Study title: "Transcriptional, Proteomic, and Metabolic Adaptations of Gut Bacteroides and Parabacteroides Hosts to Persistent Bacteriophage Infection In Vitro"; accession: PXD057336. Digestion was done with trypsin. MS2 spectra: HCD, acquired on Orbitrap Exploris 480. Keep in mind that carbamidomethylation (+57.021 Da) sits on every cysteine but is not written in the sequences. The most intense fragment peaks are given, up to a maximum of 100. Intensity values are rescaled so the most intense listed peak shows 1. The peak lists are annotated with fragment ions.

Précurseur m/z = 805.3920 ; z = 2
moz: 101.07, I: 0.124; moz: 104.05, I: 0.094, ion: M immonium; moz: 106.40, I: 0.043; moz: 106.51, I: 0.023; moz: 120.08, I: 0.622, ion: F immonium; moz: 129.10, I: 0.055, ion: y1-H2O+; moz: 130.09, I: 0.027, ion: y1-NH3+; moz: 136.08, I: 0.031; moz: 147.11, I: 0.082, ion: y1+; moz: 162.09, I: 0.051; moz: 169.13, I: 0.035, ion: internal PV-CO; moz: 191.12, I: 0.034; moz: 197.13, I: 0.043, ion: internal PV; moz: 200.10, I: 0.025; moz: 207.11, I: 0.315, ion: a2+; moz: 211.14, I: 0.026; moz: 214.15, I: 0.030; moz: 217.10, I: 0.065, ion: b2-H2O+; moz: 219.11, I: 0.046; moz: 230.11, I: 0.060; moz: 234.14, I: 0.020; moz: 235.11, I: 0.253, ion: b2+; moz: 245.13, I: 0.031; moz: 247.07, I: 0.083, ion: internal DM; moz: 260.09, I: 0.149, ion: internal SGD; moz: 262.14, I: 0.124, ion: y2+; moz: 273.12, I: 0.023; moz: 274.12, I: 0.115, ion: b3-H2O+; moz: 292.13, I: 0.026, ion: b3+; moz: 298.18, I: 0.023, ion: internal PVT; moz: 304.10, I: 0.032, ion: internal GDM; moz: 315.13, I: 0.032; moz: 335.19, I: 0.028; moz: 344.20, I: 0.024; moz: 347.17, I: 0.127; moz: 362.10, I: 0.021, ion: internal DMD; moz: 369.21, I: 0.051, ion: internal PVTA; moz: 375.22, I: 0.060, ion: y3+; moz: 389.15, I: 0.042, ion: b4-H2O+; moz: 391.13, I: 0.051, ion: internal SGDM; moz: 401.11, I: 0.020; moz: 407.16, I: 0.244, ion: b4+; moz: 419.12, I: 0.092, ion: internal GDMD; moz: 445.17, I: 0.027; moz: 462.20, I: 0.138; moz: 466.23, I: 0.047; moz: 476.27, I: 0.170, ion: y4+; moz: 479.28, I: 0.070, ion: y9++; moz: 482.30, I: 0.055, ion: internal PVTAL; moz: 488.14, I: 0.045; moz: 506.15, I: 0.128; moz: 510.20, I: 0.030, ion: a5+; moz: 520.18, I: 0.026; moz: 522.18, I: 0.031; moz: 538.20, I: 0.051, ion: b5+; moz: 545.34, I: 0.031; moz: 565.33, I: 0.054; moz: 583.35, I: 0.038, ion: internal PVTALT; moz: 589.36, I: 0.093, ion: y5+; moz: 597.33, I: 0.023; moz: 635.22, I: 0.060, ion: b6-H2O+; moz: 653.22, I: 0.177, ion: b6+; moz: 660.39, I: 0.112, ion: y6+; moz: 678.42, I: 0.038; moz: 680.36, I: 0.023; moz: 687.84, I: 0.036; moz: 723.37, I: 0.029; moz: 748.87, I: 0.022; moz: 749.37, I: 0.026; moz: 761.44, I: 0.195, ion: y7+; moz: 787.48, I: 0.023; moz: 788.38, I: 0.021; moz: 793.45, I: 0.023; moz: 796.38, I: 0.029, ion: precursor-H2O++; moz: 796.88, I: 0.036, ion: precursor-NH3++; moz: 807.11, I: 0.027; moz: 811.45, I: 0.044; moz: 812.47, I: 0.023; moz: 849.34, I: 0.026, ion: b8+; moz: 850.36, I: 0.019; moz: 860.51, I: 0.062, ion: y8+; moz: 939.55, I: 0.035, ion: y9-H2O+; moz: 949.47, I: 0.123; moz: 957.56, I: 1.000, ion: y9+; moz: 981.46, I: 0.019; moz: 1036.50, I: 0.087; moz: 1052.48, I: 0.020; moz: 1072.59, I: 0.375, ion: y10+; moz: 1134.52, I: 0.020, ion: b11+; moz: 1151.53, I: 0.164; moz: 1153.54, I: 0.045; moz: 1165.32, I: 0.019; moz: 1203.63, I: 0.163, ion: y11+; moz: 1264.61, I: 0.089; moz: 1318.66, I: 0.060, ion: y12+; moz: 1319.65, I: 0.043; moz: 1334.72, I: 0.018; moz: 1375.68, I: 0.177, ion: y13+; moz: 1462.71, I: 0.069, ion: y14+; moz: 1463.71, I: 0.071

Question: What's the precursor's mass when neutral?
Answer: First m/z − 1.00728, then × 2: 1608.769 Da.

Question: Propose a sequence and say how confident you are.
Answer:
#1 FSGDMDPVTALTIDK 99%
Likely interfering peptide: FAQIDSPESGIMTSK/2 at m/z 805.89, with b2+ 219.11, y2+ 234.14, y3+ 335.19, b3+ 347.17, y4+ 466.23, y7+ 723.37, y9+ 949.47, y10+ 1036.50, y11+ 1151.53, y12+ 1264.61, y14+ 1463.71